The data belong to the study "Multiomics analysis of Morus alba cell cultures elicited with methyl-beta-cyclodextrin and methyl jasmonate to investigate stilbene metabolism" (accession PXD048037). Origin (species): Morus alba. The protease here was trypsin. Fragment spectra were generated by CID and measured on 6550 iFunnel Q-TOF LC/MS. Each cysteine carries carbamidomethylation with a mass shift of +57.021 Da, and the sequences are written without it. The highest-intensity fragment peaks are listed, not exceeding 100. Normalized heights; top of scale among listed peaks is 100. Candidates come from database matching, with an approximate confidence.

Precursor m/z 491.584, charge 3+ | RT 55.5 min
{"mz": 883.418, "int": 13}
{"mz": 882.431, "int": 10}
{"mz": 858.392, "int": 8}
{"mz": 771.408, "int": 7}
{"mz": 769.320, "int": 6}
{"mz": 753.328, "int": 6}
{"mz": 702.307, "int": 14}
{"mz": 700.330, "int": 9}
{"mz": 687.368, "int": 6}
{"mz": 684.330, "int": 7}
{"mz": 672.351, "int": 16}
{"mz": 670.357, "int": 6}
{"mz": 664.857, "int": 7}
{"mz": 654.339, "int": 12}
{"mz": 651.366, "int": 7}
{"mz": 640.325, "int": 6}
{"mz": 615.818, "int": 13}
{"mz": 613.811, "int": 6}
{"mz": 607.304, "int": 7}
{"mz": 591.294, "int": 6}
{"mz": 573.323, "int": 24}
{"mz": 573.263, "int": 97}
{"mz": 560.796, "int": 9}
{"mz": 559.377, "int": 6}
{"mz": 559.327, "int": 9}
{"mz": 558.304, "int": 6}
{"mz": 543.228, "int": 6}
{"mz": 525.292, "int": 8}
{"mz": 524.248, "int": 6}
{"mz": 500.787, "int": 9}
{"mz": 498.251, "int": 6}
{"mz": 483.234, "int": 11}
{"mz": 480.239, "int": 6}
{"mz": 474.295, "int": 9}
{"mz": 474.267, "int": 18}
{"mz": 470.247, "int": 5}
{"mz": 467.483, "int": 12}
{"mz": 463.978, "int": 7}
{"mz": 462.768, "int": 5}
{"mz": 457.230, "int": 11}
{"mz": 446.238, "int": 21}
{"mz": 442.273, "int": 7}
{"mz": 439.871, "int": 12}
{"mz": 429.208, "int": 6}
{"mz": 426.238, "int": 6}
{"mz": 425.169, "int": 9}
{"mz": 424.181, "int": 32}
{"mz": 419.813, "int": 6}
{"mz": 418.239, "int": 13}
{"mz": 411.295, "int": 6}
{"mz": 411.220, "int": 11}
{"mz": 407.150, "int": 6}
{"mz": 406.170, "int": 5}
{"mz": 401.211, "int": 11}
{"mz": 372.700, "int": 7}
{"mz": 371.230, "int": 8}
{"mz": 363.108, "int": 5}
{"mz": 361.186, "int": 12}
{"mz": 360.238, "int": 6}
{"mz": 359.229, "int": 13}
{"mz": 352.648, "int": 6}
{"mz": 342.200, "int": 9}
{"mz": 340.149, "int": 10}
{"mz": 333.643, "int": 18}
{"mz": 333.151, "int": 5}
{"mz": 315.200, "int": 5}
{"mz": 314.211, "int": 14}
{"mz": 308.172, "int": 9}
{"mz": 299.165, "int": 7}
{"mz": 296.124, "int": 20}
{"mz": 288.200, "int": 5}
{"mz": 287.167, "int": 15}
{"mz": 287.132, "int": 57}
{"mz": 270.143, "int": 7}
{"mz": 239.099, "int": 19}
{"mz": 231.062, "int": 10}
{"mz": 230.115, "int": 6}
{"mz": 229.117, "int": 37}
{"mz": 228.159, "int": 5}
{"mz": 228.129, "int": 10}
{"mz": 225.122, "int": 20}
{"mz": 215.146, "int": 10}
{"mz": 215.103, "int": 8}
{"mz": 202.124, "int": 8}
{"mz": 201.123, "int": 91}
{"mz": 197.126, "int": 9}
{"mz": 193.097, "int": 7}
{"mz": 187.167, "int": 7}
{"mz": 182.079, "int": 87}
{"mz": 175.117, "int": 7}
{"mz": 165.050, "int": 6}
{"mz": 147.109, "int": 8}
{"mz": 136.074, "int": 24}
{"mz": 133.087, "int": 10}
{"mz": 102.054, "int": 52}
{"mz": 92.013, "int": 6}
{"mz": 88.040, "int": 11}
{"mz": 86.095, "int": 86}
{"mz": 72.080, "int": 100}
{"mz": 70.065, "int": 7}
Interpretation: DILSSVGVEPDEGR (0.90)
Mods: none | Calculated monoisotopic mass: 1471.7155 Da | Share of listed intensity explained: 45% | Bonds covered: 8 of 13 | Protein match: 60S acidic ribosomal protein P2B (L484_009000, W9QTA2) | Position in protein: 25-38 | Precursor neutral mass: 1471.730 Da | Order not shown by the fragments: D1-I2, S4-V6, P10-D11, E12-G13
What each peak is:
72.080 → imm V
573.263 → y5
201.123 → a2
86.095 → imm L/I
287.132 → y5^2
102.054 → imm E
229.117 → b2
672.351 → b7
702.307 → y6
314.211 → a3
654.339 → b7-H2O
361.186 → y3
88.040 → a1
411.220 → b4-H2O
342.200 → b3
858.392 → y8
202.124 → a2 iso1
70.065 → imm P
771.408 → b8
175.117 → y1
670.357 → y13-H2O^2
613.811 → y12-H2O^2
498.251 → b5-H2O